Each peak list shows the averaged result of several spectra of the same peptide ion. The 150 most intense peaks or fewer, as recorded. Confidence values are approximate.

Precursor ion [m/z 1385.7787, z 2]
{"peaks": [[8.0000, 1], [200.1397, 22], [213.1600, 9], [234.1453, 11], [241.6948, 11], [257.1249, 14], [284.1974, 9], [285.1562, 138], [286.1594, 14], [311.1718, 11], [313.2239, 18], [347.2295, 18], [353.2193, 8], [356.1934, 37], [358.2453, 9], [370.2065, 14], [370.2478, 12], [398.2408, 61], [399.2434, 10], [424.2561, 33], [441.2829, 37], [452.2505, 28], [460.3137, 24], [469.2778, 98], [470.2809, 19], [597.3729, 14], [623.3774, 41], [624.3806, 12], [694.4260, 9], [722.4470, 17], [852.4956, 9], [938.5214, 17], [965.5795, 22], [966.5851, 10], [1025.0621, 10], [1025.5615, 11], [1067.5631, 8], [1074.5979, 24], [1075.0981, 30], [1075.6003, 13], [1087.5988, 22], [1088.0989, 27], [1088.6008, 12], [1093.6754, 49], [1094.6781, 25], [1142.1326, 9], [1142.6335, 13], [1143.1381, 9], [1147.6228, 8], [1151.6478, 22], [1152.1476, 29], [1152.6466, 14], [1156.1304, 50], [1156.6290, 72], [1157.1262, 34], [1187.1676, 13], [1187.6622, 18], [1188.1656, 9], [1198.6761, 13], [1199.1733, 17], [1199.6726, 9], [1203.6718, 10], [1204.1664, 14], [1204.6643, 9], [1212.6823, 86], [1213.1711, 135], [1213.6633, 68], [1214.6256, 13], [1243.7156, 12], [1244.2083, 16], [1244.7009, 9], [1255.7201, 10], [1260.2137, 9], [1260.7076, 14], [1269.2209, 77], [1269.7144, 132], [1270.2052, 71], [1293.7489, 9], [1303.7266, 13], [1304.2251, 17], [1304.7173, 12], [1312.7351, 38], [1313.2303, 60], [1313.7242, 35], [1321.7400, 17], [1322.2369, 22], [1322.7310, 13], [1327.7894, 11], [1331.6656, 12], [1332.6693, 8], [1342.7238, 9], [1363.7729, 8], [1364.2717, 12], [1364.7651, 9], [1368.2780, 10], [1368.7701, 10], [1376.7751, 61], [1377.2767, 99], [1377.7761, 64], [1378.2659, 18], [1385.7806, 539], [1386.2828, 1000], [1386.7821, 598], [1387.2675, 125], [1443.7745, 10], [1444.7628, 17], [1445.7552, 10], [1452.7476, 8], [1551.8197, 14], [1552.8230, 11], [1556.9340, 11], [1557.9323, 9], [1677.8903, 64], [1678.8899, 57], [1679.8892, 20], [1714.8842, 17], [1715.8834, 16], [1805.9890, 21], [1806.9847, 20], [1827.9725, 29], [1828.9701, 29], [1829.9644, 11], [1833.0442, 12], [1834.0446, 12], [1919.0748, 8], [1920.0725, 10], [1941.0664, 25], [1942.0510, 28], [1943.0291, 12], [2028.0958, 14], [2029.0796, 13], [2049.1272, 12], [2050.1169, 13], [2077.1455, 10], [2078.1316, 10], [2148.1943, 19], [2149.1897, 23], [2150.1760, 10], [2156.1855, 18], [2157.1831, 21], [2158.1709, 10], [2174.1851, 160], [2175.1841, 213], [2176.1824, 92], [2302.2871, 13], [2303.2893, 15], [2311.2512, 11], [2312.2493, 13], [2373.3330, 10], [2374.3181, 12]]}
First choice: GQVLAKPGTIKPHTKFESEVYILSK
Estimated confidence: 0.99
Other candidates: n/a
Identified fragments:
mz,ion
200.1397,AK internal
213.1600,VL internal
234.1453,y2
284.1974,VLA internal
285.1562,b3
286.1594,b3 isotope
313.2239,LAK internal
347.2295,y3
370.2478,a4
398.2408,b4
399.2434,b4 isotope
441.2829,a5
452.2505,b5-NH3
460.3137,y4
469.2778,b5
470.2809,b5 isotope
597.3729,b6
623.3774,y5
624.3806,y5 isotope
694.4260,b7
722.4470,y6
852.4956,b9
938.5214,y8
965.5795,b10
966.5851,b10 isotope
1025.0621,b19^2
1025.5615,b19^2 isotope
1067.5631,y9
1074.5979,b20^2
1075.0981,b20^2 isotope
1075.6003,b20^2 2nd isotope
1087.5988,y19^2
1088.0989,y19^2 isotope
1088.6008,y19^2 2nd isotope
1093.6754,b11
1094.6781,b11 isotope
1147.6228,b21-NH3^2
1151.6478,y20^2
1152.1476,y20^2 isotope
1152.6466,y20^2 2nd isotope
1156.1304,b21^2
1156.6290,b21^2 isotope
1157.1262,b21^2 2nd isotope
1187.1676,y21^2
1187.6622,y21^2 isotope
1188.1656,y21^2 2nd isotope
1203.6718,b22-H2O^2
1204.1664,b22-H2O^2 isotope
1204.6643,b22-H2O^2 2nd isotope
1212.6823,b22^2
1213.1711,b22^2 isotope
1213.6633,b22^2 2nd isotope
1214.6256,y10
1243.7156,y22^2
1244.2083,y22^2 isotope
1244.7009,y22^2 2nd isotope
1260.2137,b23-H2O^2
1260.7076,b23-H2O^2 isotope
1269.2209,b23^2
1269.7144,b23^2 isotope
1270.2052,b23^2 2nd isotope
1303.7266,b24-H2O^2
1304.2251,b24-H2O^2 isotope
1304.7173,b24-H2O^2 2nd isotope
1312.7351,b24^2
1313.2303,b24^2 isotope
1313.7242,b24^2 2nd isotope
1327.7894,b13
1342.7238,y11
1376.7751,precursor-H2O^2
1377.2767,precursor-H2O^2 isotope
1377.7761,precursor-H2O^2 2nd isotope
1378.2659,precursor-H2O^2 3rd isotope
1385.7806,precursor^2
1386.2828,precursor^2 isotope
1386.7821,precursor^2 2nd isotope
1387.2675,precursor^2 3rd isotope
1443.7745,y12
1444.7628,y12 isotope
1445.7552,y12 2nd isotope
1556.9340,b15
1557.9323,b15 isotope
1677.8903,y14
1678.8899,y14 isotope
1679.8892,y14 2nd isotope
1805.9890,y15
1806.9847,y15 isotope
1833.0442,b17
1834.0446,b17 isotope
1919.0748,y16
1920.0725,b18
2049.1272,b19
2050.1169,b19 isotope
2077.1455,y18
2078.1316,y18 isotope
2148.1943,b20
2149.1897,b20 isotope
2150.1760,b20 2nd isotope
2156.1855,y19-H2O
2157.1831,y19-H2O isotope
2158.1709,y19-H2O 2nd isotope
2174.1851,y19
2175.1841,y19 isotope
2176.1824,y19 2nd isotope
2302.2871,y20
2303.2893,y20 isotope
2311.2512,b21
2312.2493,b21 isotope
2373.3330,y21
2374.3181,y21 isotope

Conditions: Material from Escherichia coli was analysed. Method used for fragmentation: HCD.